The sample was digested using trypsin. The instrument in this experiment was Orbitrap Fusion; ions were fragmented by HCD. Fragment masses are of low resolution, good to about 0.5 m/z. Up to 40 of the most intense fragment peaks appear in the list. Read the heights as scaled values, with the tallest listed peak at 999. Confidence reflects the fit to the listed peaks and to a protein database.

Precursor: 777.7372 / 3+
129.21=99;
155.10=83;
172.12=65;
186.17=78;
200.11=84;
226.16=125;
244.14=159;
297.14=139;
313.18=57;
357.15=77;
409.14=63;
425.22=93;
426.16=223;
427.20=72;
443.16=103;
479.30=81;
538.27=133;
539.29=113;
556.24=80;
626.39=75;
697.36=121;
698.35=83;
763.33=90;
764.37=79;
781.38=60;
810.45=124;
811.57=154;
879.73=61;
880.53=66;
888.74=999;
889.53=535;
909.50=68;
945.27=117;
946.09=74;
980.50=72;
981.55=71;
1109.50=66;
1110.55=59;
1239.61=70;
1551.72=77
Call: QANELPGAPSQEEAVIAFGKFK 99%
Modifications: none; Mass error: -0.4 ppm; Explained intensity: 60%; Backbone bonds with an ion: 12 of 21; Observed mass: 2330.190 Da
Annotated peaks:
y4	479.30
y5	626.39
y6	697.36
y7	810.45
y8	909.50
y9	980.50
y10	1109.50
y15^2	811.57
y17^2	888.74
y18^2	945.27
b2	200.11
b4	443.16
b5	556.24
b8	781.38
b3-NH3	297.14
b4-H2O	425.22
b4-NH3	426.16
b8-H2O	763.33
a2	172.12
b5-H2O or b11-H2O^2	538.27
b4-NH3+i	427.20